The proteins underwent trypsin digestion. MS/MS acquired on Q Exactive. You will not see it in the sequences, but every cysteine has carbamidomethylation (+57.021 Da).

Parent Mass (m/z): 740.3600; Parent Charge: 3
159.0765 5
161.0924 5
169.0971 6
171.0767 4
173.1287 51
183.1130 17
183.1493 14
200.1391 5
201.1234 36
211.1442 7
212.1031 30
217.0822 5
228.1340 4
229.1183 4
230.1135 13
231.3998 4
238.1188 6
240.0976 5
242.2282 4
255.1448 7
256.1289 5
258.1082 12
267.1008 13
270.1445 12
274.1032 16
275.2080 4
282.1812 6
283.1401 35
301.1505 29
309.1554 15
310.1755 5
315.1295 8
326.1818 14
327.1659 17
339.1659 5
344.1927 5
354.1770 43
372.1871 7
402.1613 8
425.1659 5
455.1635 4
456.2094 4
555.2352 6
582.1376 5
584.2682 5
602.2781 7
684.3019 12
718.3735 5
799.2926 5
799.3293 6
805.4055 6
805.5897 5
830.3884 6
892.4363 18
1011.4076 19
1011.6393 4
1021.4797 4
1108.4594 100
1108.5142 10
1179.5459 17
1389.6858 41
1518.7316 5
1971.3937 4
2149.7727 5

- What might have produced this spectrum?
  * VTSGEQVEPLASESSEQDAKK, probability 99%

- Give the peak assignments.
  a2 (173.1287), b2-H2O (183.1130), b2 (201.1234), b3-H2O (270.1445), int. SGE (274.1032), y2 (275.2080), int. PLA (282.1812), int. GEQ (315.1295), b4-H2O (327.1659), int. SGEQ (402.1613), b5-H2O (456.2094), b6-H2O (584.2682), b6 (602.2781), y6 (718.3735), y7 (805.4055), b8 (830.3884), y8 (892.4363), y9 (1021.4797), y10 (1108.5142), y11 (1179.5459), y13 (1389.6858), y14 (1518.7316)